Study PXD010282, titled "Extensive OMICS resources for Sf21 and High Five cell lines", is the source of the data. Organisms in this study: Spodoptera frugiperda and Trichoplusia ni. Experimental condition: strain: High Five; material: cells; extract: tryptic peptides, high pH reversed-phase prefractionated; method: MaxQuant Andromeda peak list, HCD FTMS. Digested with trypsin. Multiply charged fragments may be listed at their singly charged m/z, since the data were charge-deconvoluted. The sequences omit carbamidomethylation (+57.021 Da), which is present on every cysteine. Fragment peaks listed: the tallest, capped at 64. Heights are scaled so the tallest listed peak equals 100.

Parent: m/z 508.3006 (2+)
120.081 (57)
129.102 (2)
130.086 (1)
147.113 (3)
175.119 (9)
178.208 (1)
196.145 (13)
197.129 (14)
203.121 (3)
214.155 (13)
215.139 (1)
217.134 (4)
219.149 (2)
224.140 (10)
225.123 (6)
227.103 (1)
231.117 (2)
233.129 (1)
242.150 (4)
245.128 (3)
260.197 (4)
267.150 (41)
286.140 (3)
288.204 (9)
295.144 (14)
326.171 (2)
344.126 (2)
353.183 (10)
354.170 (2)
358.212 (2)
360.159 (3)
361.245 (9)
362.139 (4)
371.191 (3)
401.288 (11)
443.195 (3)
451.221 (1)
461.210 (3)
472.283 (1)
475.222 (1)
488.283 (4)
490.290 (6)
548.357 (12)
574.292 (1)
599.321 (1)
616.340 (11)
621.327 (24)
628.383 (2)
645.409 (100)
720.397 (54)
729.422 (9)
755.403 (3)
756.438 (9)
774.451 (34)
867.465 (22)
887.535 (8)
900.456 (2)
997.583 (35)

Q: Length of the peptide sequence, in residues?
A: Peptide length = 8 residues.

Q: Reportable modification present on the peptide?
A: None.

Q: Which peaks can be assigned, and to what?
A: imm. F (120.08), y1+ (175.12), a2+ (214.16), int(PF-CO) (217.13), b2-H2O+ (224.14), b2-NH3+ (225.12), int(EP) (227.10), b2+ (242.15), int(PF) (245.13), y2+ (288.20), b3-H2O+ (353.18), b3-NH3+ (354.17), int(PFI) (358.21), b3+ (371.19), y3+ (401.29), b4-NH3+ (451.22), y4+ (548.36), y5-NH3+ (628.38), y5+ (645.41), y6-H2O+ (756.44), y6+ (774.45), y7+ (887.54)

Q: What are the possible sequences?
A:
- QLEPFILR, probability 99%

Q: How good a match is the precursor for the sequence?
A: Referenced to the computed m/z of 508.3004, the error is +0.4 ppm.

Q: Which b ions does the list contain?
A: b2 and b3.

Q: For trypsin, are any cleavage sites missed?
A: The peptide contains none.